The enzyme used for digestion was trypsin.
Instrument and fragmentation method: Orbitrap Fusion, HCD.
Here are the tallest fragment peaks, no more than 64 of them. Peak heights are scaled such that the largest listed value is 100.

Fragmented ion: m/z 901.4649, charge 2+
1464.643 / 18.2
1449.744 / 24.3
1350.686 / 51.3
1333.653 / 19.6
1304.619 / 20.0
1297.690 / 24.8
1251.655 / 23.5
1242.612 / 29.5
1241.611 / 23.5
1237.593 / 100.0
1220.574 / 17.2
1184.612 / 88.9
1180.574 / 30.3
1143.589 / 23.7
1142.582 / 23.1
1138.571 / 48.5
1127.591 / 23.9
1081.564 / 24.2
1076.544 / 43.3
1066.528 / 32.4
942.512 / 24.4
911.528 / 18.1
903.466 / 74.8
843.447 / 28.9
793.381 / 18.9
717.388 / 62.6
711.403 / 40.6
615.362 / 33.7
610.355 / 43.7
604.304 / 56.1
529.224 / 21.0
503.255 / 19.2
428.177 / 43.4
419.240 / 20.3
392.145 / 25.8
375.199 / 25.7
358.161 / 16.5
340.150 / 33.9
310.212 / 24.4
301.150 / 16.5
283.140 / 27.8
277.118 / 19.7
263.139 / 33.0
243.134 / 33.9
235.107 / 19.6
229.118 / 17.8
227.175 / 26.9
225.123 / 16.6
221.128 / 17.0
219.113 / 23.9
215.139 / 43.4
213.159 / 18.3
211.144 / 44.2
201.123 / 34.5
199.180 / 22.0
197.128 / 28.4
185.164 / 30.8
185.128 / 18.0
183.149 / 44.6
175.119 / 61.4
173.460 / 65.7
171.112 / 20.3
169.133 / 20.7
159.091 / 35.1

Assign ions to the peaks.
215.139 (a2), 225.123 (b2-H2O), 243.134 (b2), 263.139 (y2), 340.150 (b3-H2O), 358.161 (b3), 419.240 (y3), 615.362 (y5), 843.447 (y7), 942.512 (y8), 1127.591 (y10), 1184.612 (y11), 1297.690 (y12)

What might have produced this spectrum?
#1 EIDFLGNAVNNPVRPF [99%]

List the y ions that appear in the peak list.
y2, y3, y5, y7, y8, y10, y11 and y12.

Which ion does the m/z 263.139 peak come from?
The peak at m/z 263.139 belongs to y2, i.e. the last 2 residues (PF), charge 1+.